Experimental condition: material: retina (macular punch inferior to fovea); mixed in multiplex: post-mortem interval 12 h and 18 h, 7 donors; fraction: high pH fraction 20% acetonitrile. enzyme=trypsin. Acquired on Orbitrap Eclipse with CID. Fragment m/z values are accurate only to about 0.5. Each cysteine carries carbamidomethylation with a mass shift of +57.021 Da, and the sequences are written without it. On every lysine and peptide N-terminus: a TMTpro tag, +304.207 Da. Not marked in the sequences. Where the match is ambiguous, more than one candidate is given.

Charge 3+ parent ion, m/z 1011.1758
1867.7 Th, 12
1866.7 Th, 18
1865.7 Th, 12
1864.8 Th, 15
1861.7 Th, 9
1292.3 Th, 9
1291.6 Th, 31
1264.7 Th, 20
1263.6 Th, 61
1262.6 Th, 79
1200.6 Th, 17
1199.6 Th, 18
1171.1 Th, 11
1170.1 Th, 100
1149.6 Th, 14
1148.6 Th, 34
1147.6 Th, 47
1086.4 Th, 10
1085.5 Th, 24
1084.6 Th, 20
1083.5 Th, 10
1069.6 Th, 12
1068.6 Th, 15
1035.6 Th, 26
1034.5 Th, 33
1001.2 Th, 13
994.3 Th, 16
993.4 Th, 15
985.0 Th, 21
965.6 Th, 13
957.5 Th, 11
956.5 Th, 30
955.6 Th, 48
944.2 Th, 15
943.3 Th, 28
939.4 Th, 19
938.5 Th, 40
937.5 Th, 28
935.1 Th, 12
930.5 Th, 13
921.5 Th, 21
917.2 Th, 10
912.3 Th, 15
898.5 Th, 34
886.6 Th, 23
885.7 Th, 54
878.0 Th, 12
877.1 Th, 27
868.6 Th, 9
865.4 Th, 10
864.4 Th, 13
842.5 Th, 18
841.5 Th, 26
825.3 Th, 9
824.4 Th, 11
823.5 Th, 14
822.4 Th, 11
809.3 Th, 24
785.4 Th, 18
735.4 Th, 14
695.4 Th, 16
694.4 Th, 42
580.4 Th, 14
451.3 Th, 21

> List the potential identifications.
TEEAEGILDPQESEMLNFNEK, 99%

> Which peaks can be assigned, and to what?
451.3 (y1), 580.4 (y2), 694.4 (y3), 695.4 (y3 iso1), 735.4 (b4), 809.3 (b12²⁺), 823.5 (y4-H2O), 841.5 (y4), 842.5 (y4 iso1), 864.4 (b5), 885.7 (y12²⁺), 917.2 (b14²⁺), 921.5 (b6), 937.5 (y5-H2O), 938.5 (y5-NH3), 939.4 (y5-NH3 iso1), 943.3 (y13²⁺), 955.6 (y5), 956.5 (y5 iso1), 1034.5 (b7), 1035.6 (b7 iso1), 1068.6 (y6), 1069.6 (y6 iso1), 1084.6 (y16²⁺), 1147.6 (b8), 1148.6 (b8 iso1), 1199.6 (y7), 1200.6 (y7 iso1), 1262.6 (b9), 1263.6 (b9 iso1)

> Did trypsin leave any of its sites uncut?
No missed sites.

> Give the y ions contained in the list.
y1, y2, y3, y4, y5, y6, y7, y12, y13 and y16.

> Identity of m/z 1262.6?
m/z 1262.6 is b9: the first 9 residues (TEEAEGILD), charge 1+.